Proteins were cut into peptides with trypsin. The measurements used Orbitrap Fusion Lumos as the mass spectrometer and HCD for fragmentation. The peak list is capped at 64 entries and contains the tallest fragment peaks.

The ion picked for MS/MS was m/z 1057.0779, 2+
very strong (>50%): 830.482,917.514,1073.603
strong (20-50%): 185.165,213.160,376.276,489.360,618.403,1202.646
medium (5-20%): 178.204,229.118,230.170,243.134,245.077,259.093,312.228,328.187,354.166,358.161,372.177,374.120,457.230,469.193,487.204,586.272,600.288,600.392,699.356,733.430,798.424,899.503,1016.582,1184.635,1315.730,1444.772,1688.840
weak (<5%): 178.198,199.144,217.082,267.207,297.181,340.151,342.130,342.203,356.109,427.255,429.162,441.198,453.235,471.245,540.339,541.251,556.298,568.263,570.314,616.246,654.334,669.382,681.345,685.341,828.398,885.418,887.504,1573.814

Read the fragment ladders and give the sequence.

The precursor appears at m/z 1057.0779 with charge 2+; its neutral mass is 2112.141 Da.

Here is the y series, read from the C-terminus and starting from water plus a proton (19.018):
y1 376.276: +357.258 = K(+229.16)
y2 489.360: +113.084 = L/I
y3 618.403: +129.043 = E
y4 733.430: +115.027 = D
y5 830.482: +97.052 = P
y6 917.514: +87.032 = S
y7 1016.582: +99.068 = V
y8 1073.603: +57.021 = G
y9 1202.646: +129.043 = E
y10 1315.730: +113.084 = L/I
y11 1444.772: +129.042 = E
y12 1573.814: +129.042 = E
y13 1688.840: +115.026 = D
Step from the last y ion to MH+: 424.31 = a gap, left open

b ions: N-terminus first, starting mass one proton (1.007):
b2 213.160: +212.153 = perhaps L/I + V (order unknown)
b3 312.228: +99.068 = V
b5 540.339: +228.111 = perhaps D + L/I, or E + V, or M + P (order unknown)
b6 669.382: +129.043 = E
b7 798.424: +129.042 = E

From b 312.228, y 1688.840 and the neutral mass: 113.09 = L/I

From these steps alone: (212.153 Da)VLDEELEGVSPDELK(tmt). Read L as L or I.

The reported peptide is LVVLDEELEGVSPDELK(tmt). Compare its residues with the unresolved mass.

212.153 Da is LV, whose residues add up to 212.152.
Total: 2112.140 Da calculated, 2112.141 Da from the precursor.

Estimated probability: 0.99
Annotated peaks: 376.276 [y1] | 489.360 [y2] | 618.403 [y3] | 733.430 [y4] | 830.482 [y5] | 917.514 [y6] | 1016.582 [y7] | 1073.603 [y8] | 1202.646 [y9] | 1315.730 [y10] | 1444.772 [y11] | 1573.814 [y12] | 1688.840 [y13] | 213.160 [b2] | 312.228 [b3] | 540.339 [b5] | 669.382 [b6] | 798.424 [b7] | 600.392 [y3-18] | 899.503 [y6-18] | 1184.635 [y9-18] | 185.165 [a2] | 199.144 [int(VV)] | 217.082 [int(DE-28)] | 229.118 [int(LD)] | 243.134 [int(EL)] | 245.077 [int(DE)] | 259.093 [int(EE)] | 328.187 [int(VLD)] | 340.151 [int(LDE-18)] | 342.130 [int(PDE)] | 354.166 [int(EEL-18)] | 356.109 [int(DEE-18)] | 358.161 [int(LDE)] | 372.177 [int(EEL)] | 374.120 [int(DEE)] | 427.255 [int(VVLD)] | 429.162 [int(SPDE)] | 457.230 [int(VLDE)] | 487.204 [int(LDEE)] | 230.170 [cleaved tag]